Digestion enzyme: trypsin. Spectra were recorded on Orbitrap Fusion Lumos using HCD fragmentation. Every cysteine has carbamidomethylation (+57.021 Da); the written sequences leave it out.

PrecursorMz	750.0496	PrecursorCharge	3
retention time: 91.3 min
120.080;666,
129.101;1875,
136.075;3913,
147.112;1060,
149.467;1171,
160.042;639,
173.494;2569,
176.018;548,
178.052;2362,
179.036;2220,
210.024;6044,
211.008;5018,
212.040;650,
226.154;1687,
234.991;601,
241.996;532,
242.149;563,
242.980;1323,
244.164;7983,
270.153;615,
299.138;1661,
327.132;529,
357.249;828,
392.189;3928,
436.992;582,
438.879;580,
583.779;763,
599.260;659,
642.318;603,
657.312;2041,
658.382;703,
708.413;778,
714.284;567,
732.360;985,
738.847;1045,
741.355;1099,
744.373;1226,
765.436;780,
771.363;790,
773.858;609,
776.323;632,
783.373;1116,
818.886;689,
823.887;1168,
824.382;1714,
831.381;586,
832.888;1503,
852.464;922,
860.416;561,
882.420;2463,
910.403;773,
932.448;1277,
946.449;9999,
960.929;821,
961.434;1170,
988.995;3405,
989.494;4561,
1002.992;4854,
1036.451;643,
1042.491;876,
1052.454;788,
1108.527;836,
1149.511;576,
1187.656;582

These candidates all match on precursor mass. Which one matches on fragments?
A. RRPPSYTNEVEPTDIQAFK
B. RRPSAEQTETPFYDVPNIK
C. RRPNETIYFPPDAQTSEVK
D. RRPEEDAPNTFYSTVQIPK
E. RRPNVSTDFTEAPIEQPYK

Answer: D

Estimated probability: 99%
Ions assigned: 946.449 (b16++), 244.164 (y2+), 1002.992 (b17++), 392.189 (b6++), 136.075 (Imm-Y), 882.420 (b15++), 657.312 (b11++), 129.101 (y1-H2O+), 824.382 (b14-NH3++), 226.154 (y2-H2O+), 832.888 (b14++), 744.373 (precursor-NH3+++), 823.887 (b14-H2O++), 783.373 (b6+), 147.112 (y1+), 738.847 (b12++), 357.249 (y3+), 583.779 (b10++), 120.080 (Imm-F), 270.153 (b4++), 242.149 (int QI)